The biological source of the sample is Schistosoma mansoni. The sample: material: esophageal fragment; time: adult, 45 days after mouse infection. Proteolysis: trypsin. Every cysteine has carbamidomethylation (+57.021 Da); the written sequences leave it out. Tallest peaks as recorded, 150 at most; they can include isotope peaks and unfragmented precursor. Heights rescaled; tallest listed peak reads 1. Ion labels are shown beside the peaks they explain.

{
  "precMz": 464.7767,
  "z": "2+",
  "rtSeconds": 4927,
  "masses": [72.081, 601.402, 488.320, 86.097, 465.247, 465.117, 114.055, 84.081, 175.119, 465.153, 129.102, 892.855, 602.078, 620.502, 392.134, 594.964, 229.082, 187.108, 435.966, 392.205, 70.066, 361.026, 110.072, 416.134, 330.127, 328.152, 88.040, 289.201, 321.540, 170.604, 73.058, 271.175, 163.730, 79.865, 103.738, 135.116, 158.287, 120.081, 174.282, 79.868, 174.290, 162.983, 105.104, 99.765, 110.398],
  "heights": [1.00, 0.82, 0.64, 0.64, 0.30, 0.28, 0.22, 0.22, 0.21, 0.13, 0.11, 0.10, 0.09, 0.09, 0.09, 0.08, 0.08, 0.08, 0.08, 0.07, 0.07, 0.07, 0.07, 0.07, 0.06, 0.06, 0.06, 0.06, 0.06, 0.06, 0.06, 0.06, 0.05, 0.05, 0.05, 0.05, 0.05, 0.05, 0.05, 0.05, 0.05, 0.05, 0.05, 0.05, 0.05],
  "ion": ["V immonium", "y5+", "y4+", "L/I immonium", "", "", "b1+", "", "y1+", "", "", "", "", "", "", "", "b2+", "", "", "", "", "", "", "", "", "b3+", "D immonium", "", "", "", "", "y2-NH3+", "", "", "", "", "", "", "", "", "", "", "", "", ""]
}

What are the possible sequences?
* [Acetyl]-ADVLSLLR, 0.99

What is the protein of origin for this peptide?
Parafibromin (A0A5K4FBZ1), residues 2 to 9.

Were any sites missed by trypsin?
None.